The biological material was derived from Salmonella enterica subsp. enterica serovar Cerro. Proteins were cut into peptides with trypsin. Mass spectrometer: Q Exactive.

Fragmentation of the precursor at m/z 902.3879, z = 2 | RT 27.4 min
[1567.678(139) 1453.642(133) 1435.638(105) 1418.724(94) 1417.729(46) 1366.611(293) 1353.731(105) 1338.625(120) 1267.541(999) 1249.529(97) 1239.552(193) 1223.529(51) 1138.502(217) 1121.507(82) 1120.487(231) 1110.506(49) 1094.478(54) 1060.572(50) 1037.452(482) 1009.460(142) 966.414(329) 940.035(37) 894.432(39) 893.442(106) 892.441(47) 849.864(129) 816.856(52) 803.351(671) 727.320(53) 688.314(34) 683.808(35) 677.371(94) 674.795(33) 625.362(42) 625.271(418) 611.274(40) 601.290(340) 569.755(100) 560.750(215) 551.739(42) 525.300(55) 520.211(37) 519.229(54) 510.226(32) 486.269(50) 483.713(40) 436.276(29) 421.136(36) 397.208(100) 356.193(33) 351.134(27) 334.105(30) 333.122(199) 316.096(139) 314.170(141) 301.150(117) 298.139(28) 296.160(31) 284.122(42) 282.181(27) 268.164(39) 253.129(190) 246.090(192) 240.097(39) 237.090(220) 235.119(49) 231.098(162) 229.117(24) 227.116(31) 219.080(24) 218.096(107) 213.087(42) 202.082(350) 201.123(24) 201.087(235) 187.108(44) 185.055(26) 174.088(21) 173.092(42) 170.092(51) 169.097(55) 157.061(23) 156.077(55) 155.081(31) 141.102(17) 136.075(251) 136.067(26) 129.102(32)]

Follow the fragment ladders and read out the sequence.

The uncharged mass of the precursor at m/z 902.3879 (2+) is 1802.761 Da.

b ladder as read from the N-terminus, with a proton (1.007) as the base:
b? 486.269: +485.262 = an unread stretch
b? 601.290: +115.021 = D
b? 688.314: +87.024 = S
b? 803.351: +115.037 = D
b? 966.414: +163.063 = Y
b? 1037.452: +71.038 = A
b? 1138.502: +101.050 = T
b? 1267.541: +129.039 = E
b? 1366.611: +99.070 = V
b? 1453.642: +87.031 = S
b? 1567.678: +114.036 = N
Gap between the last b ion and the whole peptide (MH+, less water): 218.08 = a gap, perhaps A + M(+15.99), or M + S

Reading, N- to C-terminus: (485.262 Da)DSDYATEVSN(218.08 Da) (unresolved stretches are given as masses).

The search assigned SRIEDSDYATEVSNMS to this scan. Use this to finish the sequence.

Gap 485.262 -> SRIE (485.260)
Gap 218.08 -> MS (218.073)
Peptide mass: 1802.763 Da (calculated).

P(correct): 99%
Assigned peaks:
- b11, 1267.541
- b7, 803.351
- b9, 1037.452
- b11-H2O++, 625.271
- int. SN, 202.082
- b5, 601.290
- b8, 966.414
- b12, 1366.611
- immonium Y, 136.075
- b10-H2O, 1120.487
- y2, 237.090
- b10, 1138.502
- b10-H2O++, 560.750
- y3-H2O, 333.122
- a11, 1239.552
- int. NM, 246.090
- int. TE, 231.098
- a9, 1009.460
- b14, 1567.678
- b13, 1453.642
- b15++, 849.864
- int. VSN, 301.150
- int. NM-CO, 218.096
- b13-H2O, 1435.638
- b10++, 569.755
- b11-H2O, 1249.529
- int. VS-H2O, 169.097
- b9++, 519.229
- b13++, 727.320
- b4, 486.269
- a10, 1110.506
- int. VS, 187.108
- int. TE-H2O, 213.087
- int. AT, 173.092
- b8++, 483.713
- y5-NH3, 520.211
- y4-NH3, 421.136
- b12++, 683.808
- b6, 688.314
- b12-H2O++, 674.795
- b9-H2O++, 510.226
- b2-NH3, 227.116
- int. AT-H2O, 155.081
- y3-NH3, 334.105
- y3, 351.134
- int. EV-CO, 201.123
- int. EV, 229.117
- y2-H2O, 219.080
- int. SN-CO, 174.088